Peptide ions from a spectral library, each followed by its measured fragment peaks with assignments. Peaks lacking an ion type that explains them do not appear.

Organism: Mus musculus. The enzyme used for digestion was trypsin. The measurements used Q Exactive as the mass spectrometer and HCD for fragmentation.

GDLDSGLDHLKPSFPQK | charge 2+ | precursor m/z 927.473
120.0809|4 <F immonium>
129.1023|9 <y1-H2O>
130.0864|4 <y1-NH3>
147.1125|7 <y1>
173.0558|3 <b2>
198.1237|7 <internal PQ-CO>
201.1235|4 <internal DL-CO>
226.1184|46 <internal PQ>
229.1181|8 <internal DL>
251.1500|7 <internal HL>
253.0927|3 <internal DH>
257.1605|5 <y2-H2O>
258.1443|12 <a3>
275.1708|8 <y2>
286.1390|8 <b3>
314.1490|5 <internal PSF-H2O>
332.1600|4 <internal PSF>
354.2136|9 <y3-H2O>
355.1992|6 <y3-NH3>
366.1767|5 <internal LDH>
372.2237|100 <y3>
373.1728|5 <a4>
379.2438|4 <internal HLK>
401.1657|6 <b4>
460.2585|4 <internal KPSF>
488.1921|5 <b5>
519.2921|10 <y4>
545.2207|6 <b6>
557.2703|3 <internal PSFPQ>
606.3257|4 <y5>
658.3006|3 <b7>
685.3672|6 <y6-H2O>
686.3562|4 <y6-NH3>
703.3771|61 <y6>
727.3971|8 <y13 2+>
773.3286|4 <b8>
831.4722|19 <y7>
841.4492|4 <y15 2+>
882.3962|8 <a9>
910.3887|19 <b9>
918.4648|3 <parent-H2O 2+>
944.5600|9 <y8>
995.4836|10 <a10>
1005.4649|3 <b10-H2O>
1023.4744|23 <b10>
1081.6151|12 <y9>
1151.5690|17 <b11>
1196.6382|7 <y10>
1366.7513|3 <y12>
1464.7061|5 <b14-H2O>
1482.7249|15 <b14>
ID confidence: high

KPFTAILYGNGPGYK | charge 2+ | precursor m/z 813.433
120.0810|33 <F immonium>
129.1024|100 <y1-H2O>
130.0864|28 <y1-NH3>
136.0758|35 <Y immonium>
147.1127|48 <y1>
209.1275|15 <b2-NH3>
226.1545|33 <b2>
346.1771|17 <internal PFT>
355.2107|31 <b3-H2O>
373.2270|14 <b3>
417.2121|22 <internal PFTA>
464.2503|32 <y4>
521.2747|29 <y5>
530.2971|14 <internal PFTAI>
692.3375|36 <y7>
855.4005|33 <y8>
968.4862|34 <y9>
1081.5696|17 <y10>
1152.6071|14 <y11>
1253.6497|18 <y12>
ID confidence: fairly high

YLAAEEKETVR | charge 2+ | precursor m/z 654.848
129.1129|9 <R immonium>
136.0756|100 <Y immonium>
157.1081|11 <y1-H2O>
158.0924|19 <y1-NH3>
175.1187|75 <y1>
249.1594|64 <a2>
277.1538|39 <b2>
348.1917|12 <b3>
504.2795|11 <y4>
632.3740|15 <y5>
761.4096|15 <y6>
890.4526|19 <y7>
961.5104|21 <y8>
1032.5304|43 <y9>
ID confidence: high

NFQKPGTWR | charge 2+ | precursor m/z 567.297
120.0809|28 <F immonium>
158.0924|3 <y1-NH3>
159.0917|2 <W immonium>
175.1188|20 <y1>
226.1542|2 <internal KP>
234.1233|47 <a2>
245.0927|3 <b2-NH3>
256.1292|2 <internal PGT>
257.1607|3 <internal QK>
262.1180|16 <b2>
276.1323|6 <internal FQ>
344.1722|2 <y2-NH3>
361.1980|3 <y2>
372.1678|3 <b3-H2O>
373.1499|6 <b3-NH3>
390.1764|11 <b3>
428.2279|2 <y7-NH3 2+>
519.2675|6 <y4>
599.2946|6 <y5-NH3>
616.3197|100 <y5>
726.4001|2 <y6-H2O>
727.3952|3 <y6-NH3>
744.4154|22 <y6>
855.4529|5 <y7-NH3>
872.4733|15 <y7>
ID confidence: high